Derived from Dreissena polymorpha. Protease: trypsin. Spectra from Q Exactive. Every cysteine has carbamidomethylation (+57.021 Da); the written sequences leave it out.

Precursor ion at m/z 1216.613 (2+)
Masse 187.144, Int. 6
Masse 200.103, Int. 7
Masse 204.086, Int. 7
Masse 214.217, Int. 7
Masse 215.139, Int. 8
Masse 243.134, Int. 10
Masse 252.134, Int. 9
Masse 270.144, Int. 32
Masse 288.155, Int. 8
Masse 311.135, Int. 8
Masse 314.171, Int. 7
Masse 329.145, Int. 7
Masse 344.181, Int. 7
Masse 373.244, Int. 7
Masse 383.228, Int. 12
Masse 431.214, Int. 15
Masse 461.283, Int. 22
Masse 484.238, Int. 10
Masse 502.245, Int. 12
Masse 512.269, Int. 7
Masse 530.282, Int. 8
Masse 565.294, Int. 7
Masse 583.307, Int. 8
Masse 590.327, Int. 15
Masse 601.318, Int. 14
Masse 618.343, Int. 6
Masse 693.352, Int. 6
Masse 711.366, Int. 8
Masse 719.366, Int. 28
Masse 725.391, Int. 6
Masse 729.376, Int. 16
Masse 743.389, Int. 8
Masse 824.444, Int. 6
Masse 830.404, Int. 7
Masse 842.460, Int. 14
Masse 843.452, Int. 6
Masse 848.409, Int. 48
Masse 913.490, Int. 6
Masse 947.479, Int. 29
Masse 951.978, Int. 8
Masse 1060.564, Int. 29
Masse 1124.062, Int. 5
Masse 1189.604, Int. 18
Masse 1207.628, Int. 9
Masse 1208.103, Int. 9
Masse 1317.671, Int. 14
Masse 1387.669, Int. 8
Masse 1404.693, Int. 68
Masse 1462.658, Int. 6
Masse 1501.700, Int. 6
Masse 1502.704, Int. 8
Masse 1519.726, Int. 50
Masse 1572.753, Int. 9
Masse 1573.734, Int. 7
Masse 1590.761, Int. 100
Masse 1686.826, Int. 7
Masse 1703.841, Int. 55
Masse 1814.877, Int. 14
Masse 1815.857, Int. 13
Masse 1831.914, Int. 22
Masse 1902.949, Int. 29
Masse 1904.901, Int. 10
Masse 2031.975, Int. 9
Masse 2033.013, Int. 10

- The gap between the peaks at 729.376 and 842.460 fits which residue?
  Subtraction gives 113.084, which matches the residue mass of leucine or isoleucine (L/I) (113.084).

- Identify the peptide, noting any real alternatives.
  VSTLEAQLADSQELVEEETRGK (confidence 99%)

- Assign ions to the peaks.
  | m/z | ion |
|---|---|
| 1590.761 | y14 |
| 1404.693 | y12 |
| 1703.841 | y15 |
| 1519.726 | y13 |
| 848.409 | y7 |
| 270.144 | b3-H2O |
| 1060.564 | y9 |
| 947.479 | y8 |
| 1902.949 | y17 |
| 719.366 | y6 |
| 1831.914 | y16 |
| 461.283 | y4 |
| 1189.604 | y10 |
| 729.376 | b7 |
| 590.327 | y5 |
| 431.214 | internal STLE |
| 842.460 | b8 |
| 601.318 | b6 |
| 1814.877 | y16-NH3 |
| 1317.671 | y11 |
| 383.228 | b4-H2O |
| 243.134 | internal LE |
| 1208.103 | precursor-NH3++ |
| 2031.975 | y18 |
| 1572.753 | y14-H2O |
| 530.282 | b5 |
| 951.978 | y17++ |
| 583.307 | b6-H2O |
| 288.155 | b3 |
| 311.135 | internal EAQ-H2O |
| 1387.669 | y12-NH3 |
| 215.139 | internal TL |
| 1502.704 | y13-NH3 |
| 711.366 | b7-H2O |
| 344.181 | internal TLE |
| 1686.826 | y15-NH3 |
| 512.269 | b5-H2O |
| 1573.734 | y14-NH3 |
| 830.404 | y7-H2O |
| 329.145 | internal EAQ |
| 314.171 | internal LEA |
| 200.103 | internal AQ |
| 187.144 | internal TL-CO |
| 1501.700 | y13-H2O |
| 913.490 | b9 |
| 824.444 | b8-H2O |

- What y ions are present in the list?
  y4, y5, y6, y7, y8, y9, y10, y11, y12, y13, y14, y15, y16, y17 and y18.